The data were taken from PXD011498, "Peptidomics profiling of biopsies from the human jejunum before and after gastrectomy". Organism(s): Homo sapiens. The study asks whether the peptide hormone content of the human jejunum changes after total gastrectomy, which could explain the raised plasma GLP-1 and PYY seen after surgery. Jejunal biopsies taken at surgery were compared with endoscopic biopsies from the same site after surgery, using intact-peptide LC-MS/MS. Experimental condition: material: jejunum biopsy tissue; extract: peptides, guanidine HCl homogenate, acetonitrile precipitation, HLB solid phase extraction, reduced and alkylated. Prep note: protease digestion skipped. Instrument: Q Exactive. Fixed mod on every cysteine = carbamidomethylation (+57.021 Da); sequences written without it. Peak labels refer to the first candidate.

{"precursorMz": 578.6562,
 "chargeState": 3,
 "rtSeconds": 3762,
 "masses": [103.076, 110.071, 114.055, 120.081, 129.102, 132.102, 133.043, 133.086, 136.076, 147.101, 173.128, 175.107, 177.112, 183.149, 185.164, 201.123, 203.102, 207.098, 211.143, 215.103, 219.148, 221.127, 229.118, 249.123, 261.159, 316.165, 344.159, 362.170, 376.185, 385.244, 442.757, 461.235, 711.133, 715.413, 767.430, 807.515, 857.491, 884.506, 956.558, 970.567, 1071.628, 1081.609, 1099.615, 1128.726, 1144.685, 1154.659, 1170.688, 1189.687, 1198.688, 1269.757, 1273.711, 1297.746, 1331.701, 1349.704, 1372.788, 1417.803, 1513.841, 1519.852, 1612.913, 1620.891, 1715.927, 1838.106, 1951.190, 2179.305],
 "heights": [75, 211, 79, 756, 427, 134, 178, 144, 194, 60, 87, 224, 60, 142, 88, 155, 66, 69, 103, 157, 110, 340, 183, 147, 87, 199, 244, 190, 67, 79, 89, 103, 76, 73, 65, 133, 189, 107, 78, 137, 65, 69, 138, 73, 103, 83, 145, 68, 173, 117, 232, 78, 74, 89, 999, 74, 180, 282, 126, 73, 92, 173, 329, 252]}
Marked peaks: y2 +VG at 175.107, y4 +PI at 385.244, y7 +AKM at 715.413, y11 at 1144.685, y12 +E at 1273.711, y13 +V at 1372.788, y14 +F at 1519.852, y15 +T at 1620.891, b1 +(ac)-A at 114.055, b2 +T at 215.103, b3 +F at 362.170, b4 +V at 461.235, b12 at 1349.704, b3-H2O at 344.159, b12-H2O at 1331.701, internal FVE at 376.185, immonium F at 120.081
Best candidate: (ac)-ATFVELSTKAKMPIVG - confident, 99%
Modified residues: acetylation on the N-terminus
Theoretical neutral mass: 1732.9433 Da
Matched intensity: 38%
Bonds covered: 8 of 15
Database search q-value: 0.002
Neutral mass: 1732.947 Da
Residues whose order the peaks leave open: L6-K9, A10-M12, P13-I14, V15-G16